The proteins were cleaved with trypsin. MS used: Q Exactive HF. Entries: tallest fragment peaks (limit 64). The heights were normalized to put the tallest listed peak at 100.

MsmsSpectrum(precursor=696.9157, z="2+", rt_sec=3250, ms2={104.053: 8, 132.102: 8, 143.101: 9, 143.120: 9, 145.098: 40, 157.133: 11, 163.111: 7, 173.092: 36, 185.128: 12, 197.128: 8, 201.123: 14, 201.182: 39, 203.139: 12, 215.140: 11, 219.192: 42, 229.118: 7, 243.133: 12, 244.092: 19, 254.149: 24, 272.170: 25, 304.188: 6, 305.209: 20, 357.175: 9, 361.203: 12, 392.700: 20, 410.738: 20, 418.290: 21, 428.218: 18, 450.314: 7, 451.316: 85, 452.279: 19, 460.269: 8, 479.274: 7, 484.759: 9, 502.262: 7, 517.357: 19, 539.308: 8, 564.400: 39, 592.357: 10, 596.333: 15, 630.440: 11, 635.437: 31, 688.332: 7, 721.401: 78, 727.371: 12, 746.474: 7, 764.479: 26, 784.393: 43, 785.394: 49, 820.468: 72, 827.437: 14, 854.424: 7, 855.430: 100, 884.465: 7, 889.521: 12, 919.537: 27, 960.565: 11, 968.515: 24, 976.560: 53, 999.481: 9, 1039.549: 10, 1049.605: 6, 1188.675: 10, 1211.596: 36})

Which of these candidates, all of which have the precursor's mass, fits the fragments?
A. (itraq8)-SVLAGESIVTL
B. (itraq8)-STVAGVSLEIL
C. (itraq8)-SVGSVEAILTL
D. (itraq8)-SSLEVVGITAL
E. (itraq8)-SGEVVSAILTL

(itraq8)-SSLEVVGITAL (D).

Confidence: almost certain, 99%
Matched peaks:
| m/z | ion |
|---|---|
| 132.102 | y1 |
| 185.128 | y2-H2O |
| 203.139 | y2 |
| 304.188 | y3 |
| 305.209 | cleaved tag |
| 479.274 | b2 |
| 592.357 | b3 |
| 721.401 | b4 |
| 820.468 | b5 |
| 919.537 | b6 |
| 976.560 | b7 |